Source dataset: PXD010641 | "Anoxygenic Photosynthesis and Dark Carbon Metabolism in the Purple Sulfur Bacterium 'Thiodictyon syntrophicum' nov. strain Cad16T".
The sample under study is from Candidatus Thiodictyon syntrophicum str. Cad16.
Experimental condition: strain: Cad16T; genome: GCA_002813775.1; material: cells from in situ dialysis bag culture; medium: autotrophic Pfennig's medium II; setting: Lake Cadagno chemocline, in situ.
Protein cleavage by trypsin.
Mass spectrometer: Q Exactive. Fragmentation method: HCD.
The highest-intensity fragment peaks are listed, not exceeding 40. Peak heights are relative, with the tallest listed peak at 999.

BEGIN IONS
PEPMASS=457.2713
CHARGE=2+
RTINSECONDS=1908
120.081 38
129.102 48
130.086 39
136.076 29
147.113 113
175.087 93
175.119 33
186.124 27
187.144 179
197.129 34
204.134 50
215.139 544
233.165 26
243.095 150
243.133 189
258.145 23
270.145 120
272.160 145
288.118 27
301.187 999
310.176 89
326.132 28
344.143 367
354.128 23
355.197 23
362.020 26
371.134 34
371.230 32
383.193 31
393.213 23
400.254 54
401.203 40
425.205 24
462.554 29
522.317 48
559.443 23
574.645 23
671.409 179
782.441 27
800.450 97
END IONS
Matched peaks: y1-H2O+ 129.102, y1-NH3+ 130.086, y1+ 147.113, y2-H2O+ 186.124, internal VP 197.129, y2+ 204.134, a2+ 215.139, b2+ 243.133, internal SAL 272.160, internal ESA 288.118, y3+ 301.187, internal SALV 371.230, b4-H2O+ 383.193, y4+ 400.254, b4+ 401.203, y7+ 671.409, y8-H2O+ 782.441, y8+ 800.450
Hits:
1. IESALVPGK (confidence 0.99)
Theoretical neutral mass: 912.5280 Da | Error: +0.0 ppm | Share of listed intensity explained: 65% | Source protein: Lon protease (lon, A0A2K8UAJ6) | Location: 620-628